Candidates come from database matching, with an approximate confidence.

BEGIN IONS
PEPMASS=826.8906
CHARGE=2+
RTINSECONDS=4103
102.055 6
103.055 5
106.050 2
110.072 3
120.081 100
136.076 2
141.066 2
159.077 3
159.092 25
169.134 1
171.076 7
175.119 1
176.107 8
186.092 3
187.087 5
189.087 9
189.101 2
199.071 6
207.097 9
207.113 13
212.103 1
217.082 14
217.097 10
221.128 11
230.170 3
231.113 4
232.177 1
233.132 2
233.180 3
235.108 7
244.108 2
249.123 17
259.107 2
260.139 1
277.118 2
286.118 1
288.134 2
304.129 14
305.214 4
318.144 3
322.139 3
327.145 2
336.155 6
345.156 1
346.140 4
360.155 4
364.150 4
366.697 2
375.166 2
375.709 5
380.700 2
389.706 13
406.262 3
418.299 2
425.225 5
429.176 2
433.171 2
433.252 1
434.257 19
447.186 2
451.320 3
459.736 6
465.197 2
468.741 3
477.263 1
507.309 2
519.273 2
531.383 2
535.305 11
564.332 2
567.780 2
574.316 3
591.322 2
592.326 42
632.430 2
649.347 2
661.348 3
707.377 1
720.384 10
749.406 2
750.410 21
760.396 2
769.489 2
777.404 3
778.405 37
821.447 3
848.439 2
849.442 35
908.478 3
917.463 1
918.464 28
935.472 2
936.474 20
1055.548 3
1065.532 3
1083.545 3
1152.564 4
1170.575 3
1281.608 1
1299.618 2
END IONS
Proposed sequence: [TMTpro]-ETGWASFSEFTS, probability 99%
Modified residues: a TMTpro tag on the N-terminus
Calculated monoisotopic mass: 1651.7691 Da
Intensity explained: 79%
Bonds covered: 11 of 11
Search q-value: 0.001
From protein: Serine/threonine-protein phosphatase 6 regulatory subunit 3 (PPP6R3, Q5H9R7)
Organism: Homo sapiens
Observed mass: 1651.767 Da
Order not shown by the fragments: none
Peak identities:
106.05	y1
207.10	y2
434.26	b1
535.31	b2
592.33	b3
778.41	b4
849.44	b5
936.47	b6
1083.55	b7
1170.58	b8
1299.62	b9
189.09	y2-H2O
336.16	y3-H2O
465.20	y4-H2O
574.32	b3-H2O
760.40	b4-H2O
918.46	b6-H2O
1065.53	b7-H2O
1152.56	b8-H2O
1281.61	b9-H2O
406.26	a1
507.31	a2
564.33	a3
750.41	a4
821.45	a5
908.48	a6
1055.55	a7
141.07	internal TG-H2O
159.08	internal TG
199.07	internal SE-H2O
207.11	internal SF-CO
217.08	internal SE
217.10	internal SF-H2O
221.13	internal FT-CO
231.11	internal FT-H2O
235.11	internal SF
244.11	internal GW
249.12	internal FT
259.11	internal EF-H2O
277.12	internal EF
304.13	internal SFS-H2O
322.14	internal SFS
327.15	internal TGW-H2O
345.16	internal TGW
346.14	internal FSE-H2O
364.15	internal FSE
102.06	E immonium
120.08	F immonium
159.09	W immonium
305.21	whole tag

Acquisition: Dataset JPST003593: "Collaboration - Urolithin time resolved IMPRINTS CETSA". Taxonomy: Homo sapiens. Conditions of this sample: strain: HEK293; material: cells; fraction: 8. Proteins were proteolysed with trypsin. Spectra from Q Exactive, fragmentation method HCD.